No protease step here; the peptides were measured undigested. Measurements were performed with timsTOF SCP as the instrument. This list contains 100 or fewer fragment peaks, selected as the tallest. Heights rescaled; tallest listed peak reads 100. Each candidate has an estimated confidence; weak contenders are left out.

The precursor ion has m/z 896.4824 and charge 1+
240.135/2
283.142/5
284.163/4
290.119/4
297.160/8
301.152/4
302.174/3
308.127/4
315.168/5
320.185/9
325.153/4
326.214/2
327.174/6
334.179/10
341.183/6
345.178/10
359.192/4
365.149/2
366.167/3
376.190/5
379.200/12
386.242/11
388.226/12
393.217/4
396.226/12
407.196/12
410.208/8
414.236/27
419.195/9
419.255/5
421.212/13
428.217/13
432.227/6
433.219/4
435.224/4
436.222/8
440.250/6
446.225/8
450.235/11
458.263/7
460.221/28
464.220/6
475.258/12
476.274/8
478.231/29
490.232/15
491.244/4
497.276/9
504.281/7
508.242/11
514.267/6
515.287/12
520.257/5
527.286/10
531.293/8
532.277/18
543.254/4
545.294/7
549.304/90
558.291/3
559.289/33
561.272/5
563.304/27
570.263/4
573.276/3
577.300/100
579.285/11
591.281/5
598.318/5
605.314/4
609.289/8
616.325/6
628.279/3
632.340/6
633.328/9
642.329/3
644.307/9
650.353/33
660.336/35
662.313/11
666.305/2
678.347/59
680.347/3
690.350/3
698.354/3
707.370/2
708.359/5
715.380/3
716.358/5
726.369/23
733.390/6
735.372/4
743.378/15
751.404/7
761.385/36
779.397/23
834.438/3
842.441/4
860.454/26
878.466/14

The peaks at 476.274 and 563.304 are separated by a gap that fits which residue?
Gap of 87.030 observed, consistent with residue mass 87.032 for serine (S).

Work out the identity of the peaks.
320.185: y3 +TTV | 419.255: y4 +V | 476.274: y5 +G | 563.304: y6 +S | 726.369: y7 +Y | 334.179: b3 +GLY | 421.212: b4 +S | 478.231: b5 +G | 577.300: b6 +V | 678.347: b7 +T | 779.397: b8 +T | 302.174: y3-H2O | 458.263: y5-H2O | 545.294: y6-H2O | 708.359: y7-H2O | 460.221: b5-H2O | 559.289: b6-H2O | 660.336: b7-H2O | 761.385: b8-H2O | 393.217: a4 | 450.235: a5 | 549.304: a6 | 650.353: a7 | 751.404: a8 | 878.466: p-H2O | 290.119: int YSG-H2O | 308.127: int YSG | 345.178: int SGVT | 359.192: int GVTT | 407.196: int YSGV

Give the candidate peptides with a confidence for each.
  GLYSGVTTV (99%)

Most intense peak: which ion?
m/z 577.300 represents b6, namely the first 6 residues (GLYSGV), charge 1+.

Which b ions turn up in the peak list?
b3, b4, b5, b6, b7 and b8.

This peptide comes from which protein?
Ribonucleoside-diphosphate reductase large subunit (RRM1, P23921), residues 46 to 54.

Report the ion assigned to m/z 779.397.
m/z 779.397 represents b8, namely the first 8 residues (GLYSGVTT), charge 1+.